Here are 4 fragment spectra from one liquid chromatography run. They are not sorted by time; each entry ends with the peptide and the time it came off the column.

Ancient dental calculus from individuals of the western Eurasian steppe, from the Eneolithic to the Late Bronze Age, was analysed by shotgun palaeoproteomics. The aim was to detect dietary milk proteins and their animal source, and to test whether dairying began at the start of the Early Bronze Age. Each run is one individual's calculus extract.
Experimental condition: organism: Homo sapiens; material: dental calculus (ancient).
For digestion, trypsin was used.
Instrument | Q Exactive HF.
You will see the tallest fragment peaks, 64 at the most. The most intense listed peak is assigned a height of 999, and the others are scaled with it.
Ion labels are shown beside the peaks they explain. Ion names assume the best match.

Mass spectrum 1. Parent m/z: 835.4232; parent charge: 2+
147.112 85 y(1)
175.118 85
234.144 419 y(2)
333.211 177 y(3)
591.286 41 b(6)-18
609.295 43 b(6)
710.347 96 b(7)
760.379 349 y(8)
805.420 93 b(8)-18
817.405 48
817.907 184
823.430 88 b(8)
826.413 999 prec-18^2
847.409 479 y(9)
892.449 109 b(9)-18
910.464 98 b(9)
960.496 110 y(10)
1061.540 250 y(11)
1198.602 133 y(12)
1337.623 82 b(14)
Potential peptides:
#1 ELGATHTISPASGDVSK (confidence 99%)
tR = 22.0 min

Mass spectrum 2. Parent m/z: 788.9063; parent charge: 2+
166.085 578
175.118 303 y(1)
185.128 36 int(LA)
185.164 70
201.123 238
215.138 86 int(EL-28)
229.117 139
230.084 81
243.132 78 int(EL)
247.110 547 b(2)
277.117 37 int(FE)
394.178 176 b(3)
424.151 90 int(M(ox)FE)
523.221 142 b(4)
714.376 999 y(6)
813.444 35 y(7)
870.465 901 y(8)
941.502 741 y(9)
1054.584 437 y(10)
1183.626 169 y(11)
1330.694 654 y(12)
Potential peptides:
#1 VM(ox)FELAGVPEELAR (confidence 99%)
tR = 62.8 min

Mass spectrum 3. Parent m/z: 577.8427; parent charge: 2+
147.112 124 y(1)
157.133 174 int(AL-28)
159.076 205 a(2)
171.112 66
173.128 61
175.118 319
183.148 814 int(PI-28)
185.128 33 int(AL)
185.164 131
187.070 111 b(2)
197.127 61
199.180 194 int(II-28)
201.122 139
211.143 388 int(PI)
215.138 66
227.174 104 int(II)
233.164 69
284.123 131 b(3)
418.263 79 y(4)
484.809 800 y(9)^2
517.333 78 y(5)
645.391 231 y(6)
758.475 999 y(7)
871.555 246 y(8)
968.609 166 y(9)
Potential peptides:
#1 DAPIIQVSALK (confidence 99%)
tR = 49.2 min

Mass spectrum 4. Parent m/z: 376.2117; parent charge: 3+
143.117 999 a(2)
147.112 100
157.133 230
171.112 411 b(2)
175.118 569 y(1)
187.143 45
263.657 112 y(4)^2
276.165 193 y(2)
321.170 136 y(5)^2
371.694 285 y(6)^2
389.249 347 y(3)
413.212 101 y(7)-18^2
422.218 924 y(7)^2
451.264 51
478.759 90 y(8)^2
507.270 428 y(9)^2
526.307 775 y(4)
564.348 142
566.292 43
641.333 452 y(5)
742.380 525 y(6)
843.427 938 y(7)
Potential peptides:
#1 LGITTDHITR (confidence 99%)
tR = 24.9 min